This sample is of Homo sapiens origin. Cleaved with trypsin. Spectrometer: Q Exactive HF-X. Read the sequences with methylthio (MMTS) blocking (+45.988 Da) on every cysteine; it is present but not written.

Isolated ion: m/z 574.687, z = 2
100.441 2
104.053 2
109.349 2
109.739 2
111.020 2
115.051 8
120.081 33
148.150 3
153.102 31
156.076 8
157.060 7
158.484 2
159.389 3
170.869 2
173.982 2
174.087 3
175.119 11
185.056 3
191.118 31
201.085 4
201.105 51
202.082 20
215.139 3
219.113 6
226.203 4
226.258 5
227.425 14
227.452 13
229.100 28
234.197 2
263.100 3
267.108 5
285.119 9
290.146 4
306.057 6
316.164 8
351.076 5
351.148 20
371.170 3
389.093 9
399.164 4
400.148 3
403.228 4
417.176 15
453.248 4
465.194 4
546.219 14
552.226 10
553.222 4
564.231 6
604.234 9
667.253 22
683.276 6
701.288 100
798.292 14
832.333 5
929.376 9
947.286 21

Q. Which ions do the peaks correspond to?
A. 175.119 [y1]; 290.146 [y2]; 403.228 [y3]; 552.226 [y4]; 667.253 [y5]; 798.292 [y6]; 947.286 [y7]; 202.082 [b2]; 351.076 [b3]; 185.056 [b2-NH3]; 174.087 [a2]; 104.053 [Imm-M]

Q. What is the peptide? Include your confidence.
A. SNCMDCLDR - very high, 99%

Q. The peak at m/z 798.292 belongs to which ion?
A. You are looking at y6 at m/z 798.292, which corresponds to the last 6 residues (MDCLDR), charge 1+.

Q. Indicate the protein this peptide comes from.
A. Phosphatidylinositol-3-phosphatase SAC1 (SACM1L, Q9NTJ5), residues 387 to 395.

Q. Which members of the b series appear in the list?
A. b2 and b3.